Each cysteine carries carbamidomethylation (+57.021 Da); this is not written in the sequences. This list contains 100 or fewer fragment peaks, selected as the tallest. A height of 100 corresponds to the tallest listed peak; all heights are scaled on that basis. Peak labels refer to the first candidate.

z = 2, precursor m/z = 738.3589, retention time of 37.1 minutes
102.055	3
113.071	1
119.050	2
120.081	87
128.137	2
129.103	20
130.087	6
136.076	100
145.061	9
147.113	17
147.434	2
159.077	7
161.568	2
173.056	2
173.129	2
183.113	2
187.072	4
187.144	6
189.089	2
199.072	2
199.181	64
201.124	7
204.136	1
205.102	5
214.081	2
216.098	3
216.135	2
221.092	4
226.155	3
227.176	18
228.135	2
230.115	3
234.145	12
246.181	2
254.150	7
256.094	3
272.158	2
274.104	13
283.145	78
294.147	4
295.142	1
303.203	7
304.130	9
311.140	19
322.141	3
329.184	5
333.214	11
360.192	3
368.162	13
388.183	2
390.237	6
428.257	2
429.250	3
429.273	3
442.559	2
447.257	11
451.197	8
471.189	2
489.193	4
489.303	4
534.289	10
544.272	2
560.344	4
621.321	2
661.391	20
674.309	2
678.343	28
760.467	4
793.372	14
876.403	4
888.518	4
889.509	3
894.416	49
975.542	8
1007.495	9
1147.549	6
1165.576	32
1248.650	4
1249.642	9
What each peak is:
Y immonium 136.076
F immonium 120.081
a_2 283.145
y_10 894.416
y_13 1165.576
y_8 678.343
y_1-H2O 129.103
b_2 311.140
y_1 147.113
y_9 793.372
internal TDG 274.104
b_3 368.162
y_5 447.257
y_6 534.289
internal GS 145.061
y_11 1007.495
internal YGT-H2O 304.130
b_4-H2O 451.197
y_3 303.203
internal GT 159.077
y_4 390.237
y_1-NH3 130.087
internal YG 221.092
y_10-H2O 876.403
internal YGT 322.141
internal TDG-H2O 256.094
y_5-H2O 429.250
y_7 621.321
internal DG 173.056
y_2 246.181
y_9-H2O++ 388.183
Best candidate: FYGTITDGSSGSGVK - 0.99
Monoisotopic mass: 1474.6940 Da
Mass error: +6.3 ppm
Bond coverage: 13 of 14
Probable co-eluting peptide: IISGESGAVTAGVVSK, 2+, precursor 737.91. Ions: b_2 227.176, y_2 234.145, y_3 333.214, y_5 489.303, y_6 560.344, y_7 661.391, y_10 888.518, y_14 1248.650

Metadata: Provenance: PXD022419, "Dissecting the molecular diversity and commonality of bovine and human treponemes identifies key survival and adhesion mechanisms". Recorded for this sample: material: cell pellet. The protease used was trypsin. Instrument for these spectra: Q Exactive.